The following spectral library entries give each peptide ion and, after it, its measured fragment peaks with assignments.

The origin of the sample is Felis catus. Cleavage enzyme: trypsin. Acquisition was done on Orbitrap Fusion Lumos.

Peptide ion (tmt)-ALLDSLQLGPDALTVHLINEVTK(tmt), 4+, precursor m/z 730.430
> m/z:101.071 RelativeIntensity:204 ion:imm(Q)
> m/z:110.071 RelativeIntensity:185 ion:imm(H)
> m/z:120.080 RelativeIntensity:145
> m/z:136.075 RelativeIntensity:167
> m/z:159.091 RelativeIntensity:251
> m/z:173.128 RelativeIntensity:105 ion:internal SL-CO
> m/z:201.123 RelativeIntensity:160 ion:internal SL
> m/z:213.087 RelativeIntensity:146 ion:internal PD
> m/z:230.170 RelativeIntensity:314 ion:whole tag
> m/z:242.150 RelativeIntensity:106 ion:internal LQ
> m/z:270.108 RelativeIntensity:196 ion:internal GPD
> m/z:284.124 RelativeIntensity:194 ion:internal PDA
> m/z:299.171 RelativeIntensity:109 ion:internal QLG
> m/z:301.207 RelativeIntensity:116 ion:b1+
> m/z:341.146 RelativeIntensity:131 ion:internal GPDA
> m/z:356.215 RelativeIntensity:150
> m/z:367.695 RelativeIntensity:117
> m/z:376.276 RelativeIntensity:448 ion:y1+
> m/z:412.757 RelativeIntensity:124
> m/z:414.291 RelativeIntensity:248 ion:b2+
> m/z:451.266 RelativeIntensity:90 ion:internal LTVH
> m/z:473.329 RelativeIntensity:157
> m/z:477.323 RelativeIntensity:715 ion:y2+
> m/z:480.245 RelativeIntensity:93
> m/z:527.375 RelativeIntensity:270 ion:b3+
> m/z:570.381 RelativeIntensity:88
> m/z:576.391 RelativeIntensity:325 ion:y3+
> m/z:591.856 RelativeIntensity:244 ion:y8++
> m/z:597.326 RelativeIntensity:96 ion:internal PDALTV
> m/z:642.402 RelativeIntensity:884 ion:b4+
> m/z:657.448 RelativeIntensity:108
> m/z:705.434 RelativeIntensity:204 ion:y4+
> m/z:706.384 RelativeIntensity:99
> m/z:711.423 RelativeIntensity:750 ion:b5-H2O+
> m/z:714.951 RelativeIntensity:86
> m/z:734.382 RelativeIntensity:107
> m/z:740.487 RelativeIntensity:106
> m/z:748.454 RelativeIntensity:128 ion:y11++
> m/z:783.974 RelativeIntensity:200 ion:y12++
> m/z:791.401 RelativeIntensity:119
> m/z:814.523 RelativeIntensity:182 ion:a6+
> m/z:818.461 RelativeIntensity:93
> m/z:819.475 RelativeIntensity:710 ion:y5+
> m/z:824.508 RelativeIntensity:197 ion:b6-H2O+
> m/z:841.491 RelativeIntensity:104 ion:y13++
> m/z:842.517 RelativeIntensity:659 ion:b6+
> m/z:859.549 RelativeIntensity:97
> m/z:890.014 RelativeIntensity:464 ion:y14++
> m/z:903.548 RelativeIntensity:86
> m/z:904.487 RelativeIntensity:150
> m/z:918.525 RelativeIntensity:591 ion:y15++
> m/z:932.559 RelativeIntensity:648 ion:y6+
> m/z:970.575 RelativeIntensity:999 ion:b7+
> m/z:975.066 RelativeIntensity:202 ion:y16++
> m/z:1030.581 RelativeIntensity:164 ion:y17-NH3++
> m/z:1032.592 RelativeIntensity:135
> m/z:1045.644 RelativeIntensity:522 ion:y7+
> m/z:1068.636 RelativeIntensity:122
> m/z:1083.661 RelativeIntensity:176 ion:b8+
> m/z:1089.612 RelativeIntensity:202
> m/z:1140.683 RelativeIntensity:148 ion:b9+
> m/z:1182.702 RelativeIntensity:715 ion:y8+
> m/z:1281.766 RelativeIntensity:165 ion:y9+
> m/z:1382.818 RelativeIntensity:178 ion:y10+
P(correct): 99%

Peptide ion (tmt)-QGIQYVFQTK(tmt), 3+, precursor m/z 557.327
> m/z:101.071 RelativeIntensity:74 ion:imm(Q)
> m/z:110.071 RelativeIntensity:111
> m/z:120.080 RelativeIntensity:371 ion:imm(F)
> m/z:124.086 RelativeIntensity:53
> m/z:136.075 RelativeIntensity:517 ion:imm(Y)
> m/z:158.092 RelativeIntensity:56
> m/z:159.091 RelativeIntensity:104
> m/z:173.975 RelativeIntensity:46
> m/z:175.119 RelativeIntensity:44
> m/z:178.237 RelativeIntensity:228
> m/z:204.079 RelativeIntensity:47
> m/z:230.170 RelativeIntensity:313 ion:whole tag
> m/z:235.144 RelativeIntensity:84
> m/z:241.350 RelativeIntensity:48
> m/z:248.180 RelativeIntensity:45
> m/z:250.673 RelativeIntensity:136
> m/z:264.671 RelativeIntensity:86
> m/z:276.133 RelativeIntensity:85 ion:internal FQ
> m/z:285.087 RelativeIntensity:54
> m/z:294.190 RelativeIntensity:71 ion:y3-H2O++
> m/z:300.191 RelativeIntensity:55
> m/z:328.699 RelativeIntensity:101
> m/z:330.344 RelativeIntensity:45
> m/z:358.229 RelativeIntensity:65 ion:b1+
> m/z:368.214 RelativeIntensity:59 ion:y4-NH3++
> m/z:376.275 RelativeIntensity:469 ion:y1+
> m/z:393.233 RelativeIntensity:71
> m/z:394.237 RelativeIntensity:158
> m/z:415.249 RelativeIntensity:136 ion:b2+
> m/z:442.248 RelativeIntensity:70
> m/z:444.266 RelativeIntensity:253
> m/z:444.300 RelativeIntensity:49
> m/z:458.280 RelativeIntensity:92
> m/z:465.330 RelativeIntensity:61
> m/z:470.758 RelativeIntensity:212
> m/z:476.349 RelativeIntensity:55
> m/z:477.323 RelativeIntensity:604 ion:y2+
> m/z:500.338 RelativeIntensity:122 ion:a3+
> m/z:513.300 RelativeIntensity:78
> m/z:527.297 RelativeIntensity:70
> m/z:528.333 RelativeIntensity:346 ion:b3+
> m/z:541.823 RelativeIntensity:54
> m/z:545.801 RelativeIntensity:69
> m/z:579.389 RelativeIntensity:58
> m/z:587.366 RelativeIntensity:61 ion:y3-H2O+
> m/z:588.354 RelativeIntensity:131 ion:y3-NH3+
> m/z:605.381 RelativeIntensity:338 ion:y3+
> m/z:628.397 RelativeIntensity:71 ion:a4+
> m/z:635.930 RelativeIntensity:128
> m/z:655.388 RelativeIntensity:101
> m/z:656.392 RelativeIntensity:999 ion:b4+
> m/z:688.418 RelativeIntensity:71
> m/z:717.413 RelativeIntensity:63
> m/z:720.198 RelativeIntensity:48
> m/z:734.438 RelativeIntensity:113 ion:y4-H2O+
> m/z:739.339 RelativeIntensity:49
> m/z:752.449 RelativeIntensity:495 ion:y4+
> m/z:791.459 RelativeIntensity:141 ion:a5+
> m/z:818.454 RelativeIntensity:64
> m/z:819.455 RelativeIntensity:818 ion:b5+
> m/z:851.517 RelativeIntensity:59 ion:y5+
> m/z:890.532 RelativeIntensity:77 ion:a6+
> m/z:918.522 RelativeIntensity:334 ion:b6+
> m/z:1065.589 RelativeIntensity:70 ion:b7+
P(correct): 99%

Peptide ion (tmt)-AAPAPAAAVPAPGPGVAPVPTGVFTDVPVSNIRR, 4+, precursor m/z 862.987
> m/z:110.071 RelativeIntensity:38
> m/z:141.102 RelativeIntensity:80 ion:internal AP-CO
> m/z:155.081 RelativeIntensity:86 ion:internal PG
> m/z:169.097 RelativeIntensity:111 ion:internal AP
> m/z:175.118 RelativeIntensity:85 ion:y1+
> m/z:230.170 RelativeIntensity:84 ion:whole tag
> m/z:240.134 RelativeIntensity:134 ion:internal APA
> m/z:254.150 RelativeIntensity:64 ion:internal PGV
> m/z:283.176 RelativeIntensity:36
> m/z:309.155 RelativeIntensity:53 ion:internal PGPG
> m/z:311.172 RelativeIntensity:60 ion:internal APAA
> m/z:319.197 RelativeIntensity:475
> m/z:325.187 RelativeIntensity:50 ion:internal PGVA
> m/z:354.716 RelativeIntensity:680
> m/z:372.244 RelativeIntensity:120 ion:b2+
> m/z:376.276 RelativeIntensity:35
> m/z:380.229 RelativeIntensity:108
> m/z:389.732 RelativeIntensity:34
> m/z:390.234 RelativeIntensity:479
> m/z:408.224 RelativeIntensity:132 ion:internal PAPAA
> m/z:421.254 RelativeIntensity:31 ion:y7++
> m/z:425.753 RelativeIntensity:93
> m/z:451.266 RelativeIntensity:67
> m/z:461.253 RelativeIntensity:46
> m/z:470.787 RelativeIntensity:77 ion:y8++
> m/z:479.261 RelativeIntensity:158 ion:internal PAPAAA
> m/z:539.331 RelativeIntensity:43
> m/z:540.334 RelativeIntensity:622 ion:b4+
> m/z:675.383 RelativeIntensity:60 ion:y19+++
> m/z:708.424 RelativeIntensity:213 ion:b6+
> m/z:718.337 RelativeIntensity:54
> m/z:726.737 RelativeIntensity:39 ion:y21+++
> m/z:748.452 RelativeIntensity:40
> m/z:766.457 RelativeIntensity:38
> m/z:778.097 RelativeIntensity:123 ion:y23+++
> m/z:779.460 RelativeIntensity:258 ion:b7+
> m/z:822.503 RelativeIntensity:58 ion:a8+
> m/z:824.472 RelativeIntensity:42 ion:y7-NH3+
> m/z:829.454 RelativeIntensity:239 ion:y15++
> m/z:841.502 RelativeIntensity:71 ion:y7+
> m/z:850.497 RelativeIntensity:545 ion:b8+
> m/z:878.983 RelativeIntensity:34 ion:y16++
> m/z:914.459 RelativeIntensity:38
> m/z:921.570 RelativeIntensity:48 ion:a9+
> m/z:923.542 RelativeIntensity:48 ion:y8-NH3+
> m/z:927.514 RelativeIntensity:657 ion:y17++
> m/z:940.567 RelativeIntensity:240 ion:y8+
> m/z:949.566 RelativeIntensity:328 ion:b9+
> m/z:963.032 RelativeIntensity:400 ion:y18++
> m/z:1012.571 RelativeIntensity:58 ion:y19++
> m/z:1041.079 RelativeIntensity:82 ion:y20++
> m/z:1089.604 RelativeIntensity:175 ion:y21++
> m/z:1117.652 RelativeIntensity:70 ion:b11+
> m/z:1118.111 RelativeIntensity:115 ion:y22++
> m/z:1158.133 RelativeIntensity:47 ion:y23-NH3++
> m/z:1166.641 RelativeIntensity:524 ion:y23++
> m/z:1202.159 RelativeIntensity:76 ion:y24++
> m/z:1228.678 RelativeIntensity:40
> m/z:1241.683 RelativeIntensity:50 ion:y25-H2O++
> m/z:1250.685 RelativeIntensity:999 ion:y25++
> m/z:1256.664 RelativeIntensity:31
> m/z:1560.793 RelativeIntensity:36
> m/z:1640.863 RelativeIntensity:48 ion:y15-NH3+
> m/z:1657.897 RelativeIntensity:44 ion:y15+
P(correct): 99%

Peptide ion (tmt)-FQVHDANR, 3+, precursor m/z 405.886
> m/z:101.071 RelativeIntensity:58 ion:imm(Q)
> m/z:104.053 RelativeIntensity:25
> m/z:110.071 RelativeIntensity:941 ion:imm(H)
> m/z:120.081 RelativeIntensity:33 ion:imm(F)
> m/z:156.077 RelativeIntensity:32
> m/z:158.092 RelativeIntensity:35 ion:y1-NH3+
> m/z:175.119 RelativeIntensity:124 ion:y1+
> m/z:176.082 RelativeIntensity:30
> m/z:220.119 RelativeIntensity:38
> m/z:221.103 RelativeIntensity:180
> m/z:230.170 RelativeIntensity:587 ion:whole tag
> m/z:248.114 RelativeIntensity:34
> m/z:249.098 RelativeIntensity:120
> m/z:253.093 RelativeIntensity:66
> m/z:255.109 RelativeIntensity:30
> m/z:257.171 RelativeIntensity:357
> m/z:267.109 RelativeIntensity:26
> m/z:272.135 RelativeIntensity:59 ion:y2-NH3+
> m/z:289.162 RelativeIntensity:28 ion:y2+
> m/z:301.244 RelativeIntensity:117
> m/z:306.646 RelativeIntensity:124 ion:y5++
> m/z:312.195 RelativeIntensity:160
> m/z:312.687 RelativeIntensity:346
> m/z:313.243 RelativeIntensity:25
> m/z:329.238 RelativeIntensity:266
> m/z:330.270 RelativeIntensity:25
> m/z:343.173 RelativeIntensity:34 ion:y3-NH3+
> m/z:349.244 RelativeIntensity:68 ion:a1+
> m/z:357.218 RelativeIntensity:55
> m/z:359.249 RelativeIntensity:26
> m/z:360.199 RelativeIntensity:325 ion:y3+
> m/z:371.216 RelativeIntensity:29 ion:b4++
> m/z:375.273 RelativeIntensity:33
> m/z:376.276 RelativeIntensity:985
> m/z:377.238 RelativeIntensity:307 ion:b1+
> m/z:386.260 RelativeIntensity:39
> m/z:389.199 RelativeIntensity:55
> m/z:394.223 RelativeIntensity:29
> m/z:394.265 RelativeIntensity:260
> m/z:398.205 RelativeIntensity:44
> m/z:400.227 RelativeIntensity:37
> m/z:428.729 RelativeIntensity:68 ion:b5++
> m/z:429.721 RelativeIntensity:29
> m/z:444.234 RelativeIntensity:30
> m/z:458.199 RelativeIntensity:50 ion:y4-NH3+
> m/z:460.279 RelativeIntensity:198
> m/z:475.226 RelativeIntensity:440 ion:y4+
> m/z:477.303 RelativeIntensity:157 ion:a2+
> m/z:503.321 RelativeIntensity:75
> m/z:505.297 RelativeIntensity:717 ion:b2+
> m/z:505.333 RelativeIntensity:27
> m/z:513.334 RelativeIntensity:210
> m/z:559.344 RelativeIntensity:33
> m/z:574.304 RelativeIntensity:46
> m/z:575.305 RelativeIntensity:999
> m/z:576.370 RelativeIntensity:139 ion:a3+
> m/z:592.332 RelativeIntensity:191
> m/z:595.258 RelativeIntensity:28 ion:y5-NH3+
> m/z:604.365 RelativeIntensity:228 ion:b3+
> m/z:612.284 RelativeIntensity:189 ion:y5+
> m/z:624.366 RelativeIntensity:54
> m/z:675.369 RelativeIntensity:96
> m/z:703.364 RelativeIntensity:191
> m/z:711.352 RelativeIntensity:46 ion:y6+
P(correct): 99%

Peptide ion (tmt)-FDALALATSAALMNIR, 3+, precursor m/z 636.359
> m/z:107.033 RelativeIntensity:65
> m/z:109.634 RelativeIntensity:67
> m/z:113.355 RelativeIntensity:76
> m/z:118.351 RelativeIntensity:65
> m/z:120.385 RelativeIntensity:70
> m/z:137.572 RelativeIntensity:90
> m/z:157.906 RelativeIntensity:78
> m/z:178.238 RelativeIntensity:618
> m/z:208.512 RelativeIntensity:86
> m/z:228.193 RelativeIntensity:116
> m/z:230.170 RelativeIntensity:122 ion:whole tag
> m/z:274.426 RelativeIntensity:114
> m/z:374.216 RelativeIntensity:142
> m/z:376.275 RelativeIntensity:206
> m/z:387.114 RelativeIntensity:117
> m/z:415.199 RelativeIntensity:108
> m/z:426.154 RelativeIntensity:107
> m/z:492.269 RelativeIntensity:108 ion:b2+
> m/z:511.613 RelativeIntensity:118
> m/z:563.300 RelativeIntensity:166 ion:b3+
> m/z:564.930 RelativeIntensity:115
> m/z:646.367 RelativeIntensity:269 ion:y5+
> m/z:676.384 RelativeIntensity:366 ion:b4+
> m/z:717.406 RelativeIntensity:260 ion:y6+
> m/z:747.423 RelativeIntensity:999 ion:b5+
> m/z:788.444 RelativeIntensity:225 ion:y7+
> m/z:860.507 RelativeIntensity:270 ion:b6+
> m/z:976.518 RelativeIntensity:149 ion:y9+
P(correct): 99%